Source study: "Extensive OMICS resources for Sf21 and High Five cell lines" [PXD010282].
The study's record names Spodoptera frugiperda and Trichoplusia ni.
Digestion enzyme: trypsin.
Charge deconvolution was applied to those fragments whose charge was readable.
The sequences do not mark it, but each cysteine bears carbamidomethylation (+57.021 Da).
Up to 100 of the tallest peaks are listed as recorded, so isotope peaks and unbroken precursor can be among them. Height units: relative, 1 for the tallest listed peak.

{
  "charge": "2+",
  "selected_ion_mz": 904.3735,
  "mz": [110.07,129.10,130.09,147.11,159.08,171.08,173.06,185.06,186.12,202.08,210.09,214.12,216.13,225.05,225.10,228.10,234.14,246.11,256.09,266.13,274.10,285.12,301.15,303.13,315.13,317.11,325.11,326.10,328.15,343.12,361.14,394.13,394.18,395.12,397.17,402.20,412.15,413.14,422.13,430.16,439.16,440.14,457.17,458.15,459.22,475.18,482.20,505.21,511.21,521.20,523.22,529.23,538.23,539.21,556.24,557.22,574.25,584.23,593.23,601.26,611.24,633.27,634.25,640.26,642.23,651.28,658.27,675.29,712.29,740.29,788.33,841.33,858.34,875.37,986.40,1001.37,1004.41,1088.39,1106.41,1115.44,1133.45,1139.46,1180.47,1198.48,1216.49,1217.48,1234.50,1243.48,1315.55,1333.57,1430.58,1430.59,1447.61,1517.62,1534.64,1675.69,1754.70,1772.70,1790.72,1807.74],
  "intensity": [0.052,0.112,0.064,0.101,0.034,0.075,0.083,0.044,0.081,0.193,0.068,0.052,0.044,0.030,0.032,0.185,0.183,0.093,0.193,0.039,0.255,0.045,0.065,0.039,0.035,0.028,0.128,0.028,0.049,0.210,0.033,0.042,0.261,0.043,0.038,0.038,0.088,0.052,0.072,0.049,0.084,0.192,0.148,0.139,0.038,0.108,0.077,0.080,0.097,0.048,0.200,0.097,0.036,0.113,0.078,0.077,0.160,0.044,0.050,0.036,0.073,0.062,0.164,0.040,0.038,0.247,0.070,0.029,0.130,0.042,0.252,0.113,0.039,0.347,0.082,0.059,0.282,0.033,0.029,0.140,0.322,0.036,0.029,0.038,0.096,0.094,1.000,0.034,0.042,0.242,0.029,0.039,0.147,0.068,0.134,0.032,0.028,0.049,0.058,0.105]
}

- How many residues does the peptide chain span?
  16 residues.

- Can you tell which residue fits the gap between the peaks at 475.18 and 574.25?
  Spacing 99.07 -> valine (V), residue mass 99.07.

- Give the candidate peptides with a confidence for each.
  DGTSNVTEESHQECSK
Assignment confidence: 99%

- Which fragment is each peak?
  - 1234.50: y10
- 875.37: y7
- 1133.45: y9
- 1004.41: y8
- 394.18: y3
- 274.10: b3
- 788.33: y6
- 651.28: y5
- 1333.57: y11
- 343.12: b4-H2O
- 523.22: y4
- 202.08: int SN
- 256.09: b3-H2O
- 234.14: y2
- 634.25: y5-NH3
- 574.25: b6
- 457.17: b5-H2O
- 1447.61: y12
- 1115.44: y9-H2O
- 458.15: b5-NH3
- 1534.64: y13
- 129.10: y1-H2O
- 475.18: b5
- 1807.74: p
- 147.11: y1
- 1216.49: y10-H2O
- 246.11: a3
- 173.06: b2
- 986.40: y8-H2O
- 186.12: int NV-CO
- 505.21: y4-H2O
- 556.24: b6-H2O
- 482.20: int ESHQ
- 557.22: b6-NH3
- 658.27: b7-NH3
- 1517.62: y13-NH3
- 301.15: int SNV
- 130.09: y1-NH3
- 633.27: y5-H2O
- 110.07: H immonium
- 214.12: int NV
- 285.12: int TSN-H2O
- 216.13: y2-H2O
- 1315.55: y11-H2O
- 266.13: int HQ
- 858.34: y7-NH3
- 303.13: int TSN
- 402.20: int TSNV
- 1139.46: b11-H2O
- 159.08: int GT
- 361.14: b4
- 225.10: int SH
- 1675.69: y15-NH3
- 1430.58: y12-NH3
- 675.29: b7

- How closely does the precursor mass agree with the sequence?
  The calculated value is m/z 904.3736, and the resulting error is -0.1 ppm.